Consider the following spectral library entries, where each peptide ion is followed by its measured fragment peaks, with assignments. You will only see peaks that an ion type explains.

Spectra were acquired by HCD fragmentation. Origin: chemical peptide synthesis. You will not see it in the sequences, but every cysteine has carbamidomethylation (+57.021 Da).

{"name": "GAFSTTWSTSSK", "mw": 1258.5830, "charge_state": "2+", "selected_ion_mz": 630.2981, "ions": {"120.081": [46, "imm(F)"],"147.112": [13, "y1"],"234.145": [22, "y2"],"276.134": [34, "b3"],"321.177": [11, "y3"],"363.166": [29, "b4"],"422.223": [12, "y4"],"440.217": [16, "y8-H2O^2"],"446.205": [22, "b5-H2O"],"464.212": [8, "b5"],"509.255": [29, "y5"],"547.255": [18, "b6-H2O"],"557.264": [25, "y10-H2O^2"],"565.262": [15, "b6"],"566.270": [87, "y10^2"],"601.792": [23, "y11^2"],"621.297": [87, "precursor-H2O^2"],"695.335": [48, "y6"],"796.391": [58, "y7"],"897.432": [69, "y8"],"984.464": [100, "y9"],"1131.531": [18, "y10"]}}
Conf.: 0.99

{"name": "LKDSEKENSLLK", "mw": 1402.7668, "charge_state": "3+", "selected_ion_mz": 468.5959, "ions": {"129.102": [100, "y1-H2O"],"130.086": [18, "y1-NH3"],"147.113": [21, "y1"],"173.129": [1, "SL-CO internal"],"175.071": [3, "DS-CO internal"],"185.056": [2, "DS-H2O internal"],"201.123": [1, "SL internal"],"202.082": [1, "NS internal"],"203.066": [3, "DS internal"],"225.160": [2, "b2-NH3"],"242.186": [5, "b2"],"244.129": [2, "KD internal"],"260.197": [14, "y2"],"313.115": [3, "ENS-H2O internal"],"315.166": [3, "NSL internal"],"331.125": [2, "ENS internal"],"357.214": [2, "b3"],"373.281": [2, "y3"],"407.738": [2, "y7-NH3^2"],"416.254": [2, "y7^2"],"460.206": [3, "KDSE internal"],"460.314": [3, "y4"],"471.767": [2, "y8-H2O^2"],"507.250": [2, "b9-H2O^2"],"507.743": [1, "b9-NH3^2"],"516.254": [1, "b9^2"],"524.288": [4, "y9^2"],"555.280": [2, "b5-H2O"],"572.796": [2, "b10^2"],"573.293": [4, "b5"],"574.360": [5, "y5"],"581.801": [7, "y10^2"],"637.339": [1, "y11-NH3^2"],"645.849": [4, "y11^2"],"685.391": [3, "y6-H2O"],"703.401": [7, "y6"],"831.501": [4, "y7"],"1031.501": [2, "b9"],"1047.569": [1, "y9"],"1162.594": [1, "y10"]}}
Conf.: 0.99

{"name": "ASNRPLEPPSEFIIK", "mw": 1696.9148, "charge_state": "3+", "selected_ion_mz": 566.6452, "ions": {"131.082": [2, "a2"],"147.113": [2, "y1"],"159.076": [3, "b2"],"227.102": [1, "EP internal"],"320.182": [2, "b6^2"],"375.698": [2, "b7-H2O^2"],"384.703": [19, "b7^2"],"417.242": [3, "y7^2"],"424.224": [1, "b8-H2O^2"],"429.220": [3, "b4"],"433.230": [8, "b8^2"],"456.763": [3, "y8-H2O^2"],"465.768": [100, "y8^2"],"481.756": [1, "b9^2"],"560.643": [2, "precursor-H2O^3"],"639.355": [7, "b6"],"671.341": [2, "PPSEFI internal"],"736.423": [3, "y6"],"740.404": [2, "a7"],"761.424": [3, "y13-H2O^2"],"768.399": [55, "b7"],"770.430": [8, "y13^2"],"804.940": [2, "y14-H2O^2"],"813.945": [4, "y14^2"],"833.476": [19, "y7"],"930.529": [18, "y8"]}}
Conf.: 0.99

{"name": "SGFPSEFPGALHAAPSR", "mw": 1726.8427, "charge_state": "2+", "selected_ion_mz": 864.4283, "ions": {"120.081": [10, "imm(F)"],"175.119": [1, "y1"],"185.092": [2, "PS internal"],"292.129": [5, "b3"],"296.124": [3, "PSE-H2O internal"],"314.134": [7, "PSE internal"],"359.203": [17, "y3"],"389.181": [2, "b4"],"430.240": [10, "y4"],"461.203": [9, "FPSE internal"],"488.770": [4, "y10^2"],"501.278": [9, "y5"],"562.304": [6, "y11^2"],"577.261": [1, "a6"],"587.246": [6, "b6-H2O"],"605.257": [7, "b6"],"626.824": [2, "y12^2"],"638.336": [11, "y6"],"670.338": [1, "y13^2"],"709.862": [4, "y14-H2O^2"],"718.867": [100, "y14^2"],"724.328": [7, "a7"],"734.314": [6, "b7-H2O"],"751.421": [6, "y7"],"752.324": [13, "b7"],"792.401": [9, "y15^2"],"792.903": [10, "y15^2+i"],"820.909": [1, "y16^2"],"822.459": [2, "y8"],"855.423": [7, "precursor-H2O^2"],"879.479": [4, "y9"],"976.531": [67, "y10"],"977.436": [2, "b10"],"1090.518": [2, "b11"],"1123.600": [18, "y11"],"1227.578": [4, "b12"],"1252.642": [5, "y12"],"1298.615": [5, "b13"],"1339.674": [6, "y13"],"1369.652": [8, "b14"],"1436.729": [10, "y14"]}}
Conf.: 0.99

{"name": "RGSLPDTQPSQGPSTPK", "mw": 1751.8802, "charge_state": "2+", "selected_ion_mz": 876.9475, "ions": {"226.155": [6, "y2-H2O"],"244.166": [50, "y2"],"345.213": [8, "y3"],"414.246": [11, "b4"],"529.299": [8, "y5"],"586.319": [13, "y6"],"612.803": [5, "b12^2"],"626.326": [51, "b6"],"704.845": [5, "b14^2"],"714.372": [4, "y7"],"727.371": [7, "b7"],"746.359": [16, "b15-H2O^2"],"755.370": [6, "b15^2"],"855.433": [62, "b8"],"867.942": [70, "precursor-H2O^2"],"868.441": [100, "precursor-NH3^2"],"898.465": [29, "y9"],"1127.571": [40, "y11"],"1167.573": [19, "b11"],"1224.597": [14, "b12"],"1339.647": [8, "y13"],"1408.686": [4, "b14"],"1481.727": [4, "a15"],"1509.730": [31, "b15"]}}
Conf.: 0.99